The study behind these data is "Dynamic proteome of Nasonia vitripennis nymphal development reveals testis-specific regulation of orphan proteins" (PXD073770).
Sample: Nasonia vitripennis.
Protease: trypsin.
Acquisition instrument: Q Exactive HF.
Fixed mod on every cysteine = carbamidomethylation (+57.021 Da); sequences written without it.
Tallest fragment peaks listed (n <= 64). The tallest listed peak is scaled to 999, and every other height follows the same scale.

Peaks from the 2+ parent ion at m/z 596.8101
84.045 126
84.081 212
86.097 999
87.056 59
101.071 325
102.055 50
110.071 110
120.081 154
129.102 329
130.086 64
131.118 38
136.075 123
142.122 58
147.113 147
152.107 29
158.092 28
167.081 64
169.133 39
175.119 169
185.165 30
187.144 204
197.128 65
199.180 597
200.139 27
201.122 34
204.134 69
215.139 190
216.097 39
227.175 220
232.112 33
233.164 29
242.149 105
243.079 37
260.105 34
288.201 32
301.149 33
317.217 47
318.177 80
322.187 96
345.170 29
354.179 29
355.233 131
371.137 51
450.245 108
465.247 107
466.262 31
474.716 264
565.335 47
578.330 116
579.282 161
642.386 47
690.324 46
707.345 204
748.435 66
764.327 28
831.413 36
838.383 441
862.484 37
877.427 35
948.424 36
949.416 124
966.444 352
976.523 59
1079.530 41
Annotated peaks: 175.119 y1 +R | 322.187 y2 +F | 450.245 y3 +Q | 579.282 y4 +E | 707.345 y5 +Q | 354.179 y5++ | 838.383 y6 +M | 966.444 y7 +Q | 1079.530 y8 +L | 227.175 b2 +LL | 355.233 b3 +Q | 158.092 y1-NH3 | 690.324 y5-NH3 | 345.170 y5-H2O++ | 949.416 y7-NH3 | 474.716 y7-H2O++ | 199.180 a2 | 232.112 int(QM-CO) | 242.149 int(LQ) | 260.105 int(QM) | 84.045 imm E-H2O | 86.097 imm L/I | 101.071 imm Q | 102.055 imm E | 120.081 imm F
ID: LLQMQEQFR (prob. 0.99)
Chemical formula: C52H85N15O15S
Monoisotopic mass: 1191.6070 Da
Intensity explained: 63%
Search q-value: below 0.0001
Observed mass: 1191.606 Da
Probably mixed in: LTNNGLLFNGK (2+), giving 147.113 y1 | 204.134 y2 | 215.139 b2 | 318.177 y3 | 465.247 y4 | 578.330 y5 | 748.435 y7 | 976.523 y9